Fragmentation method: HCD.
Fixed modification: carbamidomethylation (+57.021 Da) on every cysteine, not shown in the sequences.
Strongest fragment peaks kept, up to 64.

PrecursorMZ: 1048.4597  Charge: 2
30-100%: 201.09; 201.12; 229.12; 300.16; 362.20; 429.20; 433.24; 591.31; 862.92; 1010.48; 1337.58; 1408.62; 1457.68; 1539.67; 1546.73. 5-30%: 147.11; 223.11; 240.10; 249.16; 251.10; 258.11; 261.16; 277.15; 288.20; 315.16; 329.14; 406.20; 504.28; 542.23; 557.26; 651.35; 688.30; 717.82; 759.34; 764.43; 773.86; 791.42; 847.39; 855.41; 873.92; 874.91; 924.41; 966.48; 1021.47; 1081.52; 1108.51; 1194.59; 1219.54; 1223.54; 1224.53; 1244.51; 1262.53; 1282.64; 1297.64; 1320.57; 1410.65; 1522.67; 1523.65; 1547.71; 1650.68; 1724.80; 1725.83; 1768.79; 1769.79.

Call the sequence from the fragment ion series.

A precursor at m/z 1048.4597 with charge 2+ means a neutral mass of 2094.905 Da.

y ions: C-terminus first, starting mass water plus a proton (19.018):
y1 147.11: +128.09 = K
y2 261.16: +114.05 = N
y3 362.20: +101.04 = T
y4 433.24: +71.04 = A
y5 504.28: +71.04 = A
y6 591.31: +87.03 = S
y8 791.42: +200.11 = a mass that would fit L/I + S, or T + V
y10 1021.47: +230.05 = maybe D + D
y11 1108.51: +87.04 = S
y12 1223.54: +115.03 = D
y13 1337.58: +114.04 = N
y14 1408.62: +71.04 = A
y15 1539.67: +131.05 = M
Difference between MH+ and the last y ion: 556.24 = a gap (residues unknown)

Stepping through the b ions from the N-terminus, beginning from a proton (1.007):
b2 229.12: +228.11 = a mass that would fit D + L/I, or E + V, or M + P
b3 300.16: +71.04 = A
b4 429.20: +129.04 = E
b5 557.26: +128.06 = Q
b6 688.30: +131.04 = M
b7 759.34: +71.04 = A

Sequence with mass gaps: {228.11}AEQMANDS{230.05}{200.11}SAATNK.

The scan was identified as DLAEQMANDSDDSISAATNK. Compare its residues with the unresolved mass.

228.11: DL, 228.111 by calculation
230.05: DD, 230.054 by calculation
200.11: SI, 200.116 by calculation
Calculated mass 2094.901 Da; observed 2094.905 Da.

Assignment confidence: 0.99
Identified fragments: 147.11 is y_1 | 201.09 is AE internal | 201.12 is a_2 | 229.12 is b_2 | 240.10 is EQ-18 internal | 258.11 is EQ internal | 261.16 is y_2 | 300.16 is b_3 | 329.14 is AEQ internal | 362.20 is y_3 | 429.20 is b_4 | 433.24 is y_4 | 504.28 is y_5 | 557.26 is b_5 | 591.31 is y_6 | 688.30 is b_6 | 759.34 is b_7 | 791.42 is y_8 | 1021.47 is y_10 | 1108.51 is y_11 | 1223.54 is y_12 | 1337.58 is y_13 | 1408.62 is y_14 | 1539.67 is y_15 | 1650.68 is y_16-17